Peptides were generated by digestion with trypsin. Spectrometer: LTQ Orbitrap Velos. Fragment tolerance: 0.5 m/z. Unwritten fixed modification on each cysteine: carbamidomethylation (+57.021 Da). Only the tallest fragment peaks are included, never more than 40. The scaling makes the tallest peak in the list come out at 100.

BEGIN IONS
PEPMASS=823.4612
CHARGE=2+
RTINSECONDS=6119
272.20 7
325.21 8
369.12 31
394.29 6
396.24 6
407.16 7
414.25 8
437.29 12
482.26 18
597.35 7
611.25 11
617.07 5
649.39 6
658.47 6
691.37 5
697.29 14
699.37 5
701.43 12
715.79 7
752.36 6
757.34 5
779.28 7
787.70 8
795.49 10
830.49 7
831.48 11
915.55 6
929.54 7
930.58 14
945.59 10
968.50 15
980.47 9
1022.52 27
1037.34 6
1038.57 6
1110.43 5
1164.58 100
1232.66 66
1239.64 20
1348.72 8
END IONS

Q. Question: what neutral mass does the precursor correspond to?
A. From (m/z − 1.00728) × 2 we get 1644.908 Da.

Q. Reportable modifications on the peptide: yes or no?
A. The answer is no.

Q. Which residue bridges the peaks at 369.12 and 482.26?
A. That is a gap of 113.14, so it matches leucine or isoleucine (L/I) (residue mass 113.08).

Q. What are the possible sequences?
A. {"ALLALPVTDHAHPYK": "99%"}

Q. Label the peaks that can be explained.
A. [(369.12, "b4"), (407.16, "y3"), (482.26, "b5"), (597.35, "y5-H2O"), (611.25, "b12-H2O²⁺"), (752.36, "y6"), (968.50, "y8"), (1164.58, "y10"), (1239.64, "b12"), (1348.72, "y12")]

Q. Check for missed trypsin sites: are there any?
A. There are none.

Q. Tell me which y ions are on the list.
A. y3, y6, y8, y10 and y12.